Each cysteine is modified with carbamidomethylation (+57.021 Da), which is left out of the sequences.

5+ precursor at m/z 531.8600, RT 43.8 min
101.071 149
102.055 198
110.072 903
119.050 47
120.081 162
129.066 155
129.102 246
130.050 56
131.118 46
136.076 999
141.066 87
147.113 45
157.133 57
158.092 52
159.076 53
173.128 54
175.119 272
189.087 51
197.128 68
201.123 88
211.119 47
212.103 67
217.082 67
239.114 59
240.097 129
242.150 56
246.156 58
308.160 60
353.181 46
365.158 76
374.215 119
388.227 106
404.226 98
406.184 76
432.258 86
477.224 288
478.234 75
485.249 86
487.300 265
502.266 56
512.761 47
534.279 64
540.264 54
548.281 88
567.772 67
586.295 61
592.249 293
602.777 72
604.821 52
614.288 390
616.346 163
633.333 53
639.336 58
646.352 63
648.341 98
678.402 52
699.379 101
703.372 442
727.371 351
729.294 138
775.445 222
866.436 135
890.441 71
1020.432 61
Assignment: Q[+0.9840]QLQTTRQELSHALYQHDAACR (confidence 25%); QQLQ[+0.9840]TTRQELSHALYQHDAACR (confidence 25%); QQ[+0.9840]LQTTRQELSHALYQHDAACR (confidence 20%); QQLQTTRQ[+0.9840]ELSHALYQHDAACR (confidence 20%)
The peaks do not settle the modification site.
Source protein: Pre-mRNA-processing factor 19 (PRPF19, Q9UMS4)
Location: 94-115
Annotated peaks (best match): [(136.076, "Imm-Y"), (110.072, "Imm-H"), (592.249, "y5"), (477.224, "y4"), (175.119, "y1"), (102.055, "a1"), (101.071, "Imm-Q"), (240.097, "b2-H2O"), (485.249, "int(HALY)"), (406.184, "y3"), (365.158, "y6++"), (602.777, "y10++"), (1020.432, "y8"), (239.114, "y4++"), (158.092, "y1-NH3"), (353.181, "b3-H2O")]

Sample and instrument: The specimen is from Homo sapiens. Recorded for this sample: material: peripheral blood mononuclear cells; treatment: inflammatory stimulation plus dexamethasone; extract: nuclear proteins; method: Q Exactive LC-MS/MS. The proteins underwent trypsin digestion. The fragments were produced by HCD.